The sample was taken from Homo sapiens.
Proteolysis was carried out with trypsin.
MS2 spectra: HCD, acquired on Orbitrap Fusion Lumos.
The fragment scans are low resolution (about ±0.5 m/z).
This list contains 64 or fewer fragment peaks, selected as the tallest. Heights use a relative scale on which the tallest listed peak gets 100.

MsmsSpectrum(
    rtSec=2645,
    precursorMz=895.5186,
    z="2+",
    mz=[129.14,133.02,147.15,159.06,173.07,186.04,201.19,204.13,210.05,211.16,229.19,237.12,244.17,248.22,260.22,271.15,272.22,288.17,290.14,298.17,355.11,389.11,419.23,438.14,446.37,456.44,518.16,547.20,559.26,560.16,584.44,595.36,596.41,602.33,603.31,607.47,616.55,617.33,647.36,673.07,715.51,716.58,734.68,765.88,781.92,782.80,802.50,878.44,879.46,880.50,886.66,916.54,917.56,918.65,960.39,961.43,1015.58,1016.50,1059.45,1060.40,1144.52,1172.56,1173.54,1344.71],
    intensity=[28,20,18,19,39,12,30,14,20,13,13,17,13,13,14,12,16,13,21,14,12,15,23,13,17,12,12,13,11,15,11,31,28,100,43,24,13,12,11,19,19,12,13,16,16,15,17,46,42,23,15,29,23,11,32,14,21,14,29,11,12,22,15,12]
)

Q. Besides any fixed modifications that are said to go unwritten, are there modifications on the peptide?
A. No.

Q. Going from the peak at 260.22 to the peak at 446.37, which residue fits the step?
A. A gap of 186.15 fits tryptophan (W), residue mass 186.08.

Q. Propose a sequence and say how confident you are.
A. VKHDHTLSLTVLWLK, 98%

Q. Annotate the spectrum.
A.
y1-H2O: 129.14
b2-H2O: 210.05
b12^2: 673.07
imm(W): 159.06
y1: 147.15
y3: 446.37
y13^2: 781.92
precursor-H2O^2: 886.66
y2: 260.22
b12: 1344.71
y4: 559.26

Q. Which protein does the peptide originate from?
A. Neuronal cell adhesion molecule (NRCAM, Q92823), residues 569 to 583.